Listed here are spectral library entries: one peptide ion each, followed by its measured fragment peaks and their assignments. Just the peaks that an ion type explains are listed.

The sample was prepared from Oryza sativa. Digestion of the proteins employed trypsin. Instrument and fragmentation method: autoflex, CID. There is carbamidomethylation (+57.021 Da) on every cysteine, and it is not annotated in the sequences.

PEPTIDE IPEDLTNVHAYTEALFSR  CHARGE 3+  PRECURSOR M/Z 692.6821
(2076.040 1.00) precursor|(1962.960 0.41) y17|(981.981 0.07) y17^2+|(1865.894 0.07) y16|(1194.607 0.05) y10|
(1736.880 0.05) y15|(1090.554 0.05) b10|(1621.839 0.04) y14|(823.429 0.03) y7|(986.495 0.03) y8|
(1057.541 0.03) y9|(1508.762 0.02) y13|(1537.746 0.02) b14-NH3|(882.461 0.02) b8|(704.345 0.01) y12^2+|
(510.252 0.01) b9^2+|(924.450 0.01) y16-H2O^2+
Probability: 99%